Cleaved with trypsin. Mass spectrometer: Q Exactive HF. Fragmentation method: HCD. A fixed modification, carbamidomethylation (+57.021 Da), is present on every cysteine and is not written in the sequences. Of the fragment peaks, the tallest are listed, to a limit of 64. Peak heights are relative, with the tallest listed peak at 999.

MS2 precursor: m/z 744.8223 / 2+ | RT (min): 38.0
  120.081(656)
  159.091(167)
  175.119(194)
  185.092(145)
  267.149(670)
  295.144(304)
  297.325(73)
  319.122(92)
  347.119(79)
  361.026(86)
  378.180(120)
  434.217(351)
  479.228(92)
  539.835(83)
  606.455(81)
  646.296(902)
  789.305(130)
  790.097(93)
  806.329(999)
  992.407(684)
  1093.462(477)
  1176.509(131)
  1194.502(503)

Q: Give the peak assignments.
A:
  175.119 y1
  434.217 y3
  646.296 y5
  806.329 y6
  992.407 y7
  1093.462 y8
  1194.502 y9
  295.144 b2
  789.305 y6-NH3
  378.180 b3-H2O
  479.228 b4-H2O
  267.149 a2
  319.122 int WC-CO
  347.119 int WC
  120.081 imm(F)
  159.091 imm(W)

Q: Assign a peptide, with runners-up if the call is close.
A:
1. FFTTWCPDCVR | 0.99